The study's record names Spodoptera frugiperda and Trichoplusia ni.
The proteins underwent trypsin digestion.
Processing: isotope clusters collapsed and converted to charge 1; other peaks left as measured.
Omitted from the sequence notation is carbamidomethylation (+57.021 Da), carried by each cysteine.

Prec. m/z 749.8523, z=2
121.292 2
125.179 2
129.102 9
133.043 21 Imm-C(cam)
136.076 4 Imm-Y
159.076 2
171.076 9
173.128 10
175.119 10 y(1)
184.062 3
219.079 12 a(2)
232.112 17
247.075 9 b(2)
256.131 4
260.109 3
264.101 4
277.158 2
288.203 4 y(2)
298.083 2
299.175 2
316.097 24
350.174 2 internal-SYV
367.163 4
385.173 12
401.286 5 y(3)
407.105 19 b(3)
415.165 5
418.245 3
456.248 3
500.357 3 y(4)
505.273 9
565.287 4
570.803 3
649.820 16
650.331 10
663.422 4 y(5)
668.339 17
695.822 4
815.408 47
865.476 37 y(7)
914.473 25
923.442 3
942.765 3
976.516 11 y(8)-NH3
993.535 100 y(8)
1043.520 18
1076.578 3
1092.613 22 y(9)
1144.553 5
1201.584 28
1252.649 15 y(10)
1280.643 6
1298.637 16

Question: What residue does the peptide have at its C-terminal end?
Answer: Arginine, written R.

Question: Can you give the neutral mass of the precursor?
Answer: The expression (m/z − 1.00728) × 2 evaluates to 1497.690 Da.

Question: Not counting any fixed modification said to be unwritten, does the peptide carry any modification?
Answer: Modifications to report: none.

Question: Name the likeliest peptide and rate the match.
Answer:
1. DMCVQDSYVIIR	0.99